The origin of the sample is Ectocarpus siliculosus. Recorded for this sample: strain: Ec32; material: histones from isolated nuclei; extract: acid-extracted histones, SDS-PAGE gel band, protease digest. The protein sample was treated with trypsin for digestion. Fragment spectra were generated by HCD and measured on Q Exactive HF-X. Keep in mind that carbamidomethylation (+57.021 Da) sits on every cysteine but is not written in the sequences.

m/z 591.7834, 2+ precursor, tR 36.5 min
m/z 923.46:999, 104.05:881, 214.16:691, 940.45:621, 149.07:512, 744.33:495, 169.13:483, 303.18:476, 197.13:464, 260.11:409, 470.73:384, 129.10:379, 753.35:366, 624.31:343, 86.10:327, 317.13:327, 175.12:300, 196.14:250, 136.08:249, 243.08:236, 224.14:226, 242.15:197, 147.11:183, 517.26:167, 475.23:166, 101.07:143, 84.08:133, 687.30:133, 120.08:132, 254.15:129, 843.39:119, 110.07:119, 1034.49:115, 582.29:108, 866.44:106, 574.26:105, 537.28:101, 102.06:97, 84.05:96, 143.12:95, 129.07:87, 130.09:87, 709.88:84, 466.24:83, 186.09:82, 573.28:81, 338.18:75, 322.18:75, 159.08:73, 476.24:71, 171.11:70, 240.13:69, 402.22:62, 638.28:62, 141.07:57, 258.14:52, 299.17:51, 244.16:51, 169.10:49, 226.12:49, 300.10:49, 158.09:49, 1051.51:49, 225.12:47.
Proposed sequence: MQGLESAQYR
Assignment confidence: 0.99
Formula: C49H79N15O17S
Monoisotopic mass: 1181.5499 Da
Precursor error: +2.0 ppm
Share of listed intensity explained: 42%
Species: Ectocarpus siliculosus
Observed mass: 1181.552 Da
Order taken from the database: none
Ions assigned:
m/z 923.46:999 = y8, 104.05:881 = imm(M), 214.16:691 = ?, 940.45:621 = ?, 149.07:512 = ?, 744.33:495 = ?, 169.13:483 = ?, 303.18:476 = ?, 197.13:464 = ?, 260.11:409 = b2, 470.73:384 = ?, 129.10:379 = ?, 753.35:366 = y6, 624.31:343 = y5, 86.10:327 = imm(L/I), 317.13:327 = b3, 175.12:300 = y1, 196.14:250 = ?, 136.08:249 = imm(Y), 243.08:236 = b2-NH3, 224.14:226 = ?, 242.15:197 = ?, 147.11:183 = ?, 517.26:167 = y9-H2O 2+, 475.23:166 = ?, 101.07:143 = imm(Q), 84.08:133 = ?, 687.30:133 = ?, 120.08:132 = ?, 254.15:129 = ?, 843.39:119 = ?, 110.07:119 = ?, 1034.49:115 = y9-NH3, 582.29:108 = ?, 866.44:106 = y7, 574.26:105 = ?, 537.28:101 = y4, 102.06:97 = imm(E), 84.05:96 = imm(E-H2O), 143.12:95 = ?, 129.07:87 = ?, 130.09:87 = ?, 709.88:84 = ?, 466.24:83 = y3, 186.09:82 = ?, 573.28:81 = ?, 338.18:75 = y2, 322.18:75 = ?, 159.08:73 = ?, 476.24:71 = ?, 171.11:70 = ?, 240.13:69 = ?, 402.22:62 = ?, 638.28:62 = ?, 141.07:57 = ?, 258.14:52 = ?, 299.17:51 = internal-QGL, 244.16:51 = ?, 169.10:49 = ?, 226.12:49 = ?, 300.10:49 = b3-NH3, 158.09:49 = y1-NH3, 1051.51:49 = y9, 225.12:47 = ?.